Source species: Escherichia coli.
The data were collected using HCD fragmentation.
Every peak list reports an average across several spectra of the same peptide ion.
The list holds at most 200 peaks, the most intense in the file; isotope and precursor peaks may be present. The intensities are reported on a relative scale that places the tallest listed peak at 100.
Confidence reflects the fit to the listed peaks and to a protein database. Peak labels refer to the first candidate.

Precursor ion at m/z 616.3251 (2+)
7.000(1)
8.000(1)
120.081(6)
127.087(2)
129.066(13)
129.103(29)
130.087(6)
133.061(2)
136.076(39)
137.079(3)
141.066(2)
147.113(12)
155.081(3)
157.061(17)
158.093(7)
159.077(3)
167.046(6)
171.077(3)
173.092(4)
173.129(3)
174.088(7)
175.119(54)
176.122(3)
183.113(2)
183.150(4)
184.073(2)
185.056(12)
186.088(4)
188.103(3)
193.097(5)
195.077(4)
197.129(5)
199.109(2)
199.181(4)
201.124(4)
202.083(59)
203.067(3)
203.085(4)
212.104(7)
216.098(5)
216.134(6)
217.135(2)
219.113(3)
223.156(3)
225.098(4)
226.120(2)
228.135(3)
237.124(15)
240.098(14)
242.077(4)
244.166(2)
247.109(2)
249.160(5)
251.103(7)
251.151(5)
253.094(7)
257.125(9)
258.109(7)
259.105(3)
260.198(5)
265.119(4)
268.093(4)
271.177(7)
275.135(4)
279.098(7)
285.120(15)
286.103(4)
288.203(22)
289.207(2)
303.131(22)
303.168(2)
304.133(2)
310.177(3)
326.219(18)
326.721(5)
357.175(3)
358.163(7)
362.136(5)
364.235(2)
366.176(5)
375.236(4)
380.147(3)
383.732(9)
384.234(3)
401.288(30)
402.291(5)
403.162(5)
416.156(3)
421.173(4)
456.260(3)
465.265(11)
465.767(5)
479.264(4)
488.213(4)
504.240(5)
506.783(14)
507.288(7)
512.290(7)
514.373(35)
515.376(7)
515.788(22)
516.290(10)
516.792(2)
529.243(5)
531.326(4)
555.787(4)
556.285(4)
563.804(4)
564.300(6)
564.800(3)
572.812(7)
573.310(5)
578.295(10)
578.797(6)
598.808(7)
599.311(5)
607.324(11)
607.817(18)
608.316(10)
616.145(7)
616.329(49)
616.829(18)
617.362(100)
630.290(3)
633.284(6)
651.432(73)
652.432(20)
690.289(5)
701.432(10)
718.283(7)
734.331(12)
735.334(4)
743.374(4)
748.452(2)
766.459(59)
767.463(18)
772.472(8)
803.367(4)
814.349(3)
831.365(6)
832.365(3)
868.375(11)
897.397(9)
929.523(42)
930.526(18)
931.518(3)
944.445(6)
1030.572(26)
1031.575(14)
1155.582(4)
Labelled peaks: imm(Y) 136.076, imm(Y) 13C 137.079, y1-NH3 158.093, a2 174.088, y1 175.119, y1 13C 176.122, b2-H2O 184.073, b2-NH3 185.056, NT-CO internal 188.103, b2 202.083, b2 13C 203.085, NT internal 216.098, HL-CO internal 223.156, DH-CO internal 225.098, TY-CO internal 237.124, TY-H2O internal 247.109, YD-CO internal 251.103, HL internal 251.151, DH internal 253.094, TY internal 265.119, y2-NH3 271.177, a3 275.135, YD internal 279.098, b3-H2O 285.120, b3-NH3 286.103, y2 288.203, y2 13C 289.207, b3 303.131, b3 13C 304.133, y5^2 326.219, y5^2 13C 326.721, TYD-H2O internal 362.136, HLI internal 364.235, DHL internal 366.176, TYD internal 380.147, y6^2 383.732, y6^2 13C 384.234, y3 401.288, y3 13C 402.291, YDH internal 416.156, y7-H2O^2 456.260, y7^2 465.265, y7^2 13C 465.767, DHLI internal 479.264, y8-H2O^2 506.783, y8-H2O^2 13C 507.288, y4 514.373, y4 13C 515.376, y8^2 515.788, y8^2 13C 516.290, y8^2 13C2 516.792, YDHL internal 529.243, y9-H2O^2 563.804, y9-NH3^2 564.300, y9-NH3^2 13C 564.800, y9^2 572.812, y9^2 13C 573.310, parent-H2O^2 607.324, parent-NH3^2 607.817, parent-NH3^2 13C 608.316, parent^2 616.329, parent^2 13C 616.829, y5 651.432, y5 13C 652.432, a6 690.289, b6 718.283, y6-H2O 748.452, y6 766.459, y6 13C 767.463, a7 803.367, b7 831.365, b7 13C 832.365, y7 929.523, y7 13C 930.526, y7 13C2 931.518, b8 944.445, y8 1030.572, y8 13C 1031.575
Top candidate: SNTYDHLIIR (prob. 0.99)
PTMs: none; Calculated mass: 1230.6357 Da; Intensity explained: 67%; Cleavages seen: 9 of 9; Taxon: Escherichia coli; Residues the ladder does not order: none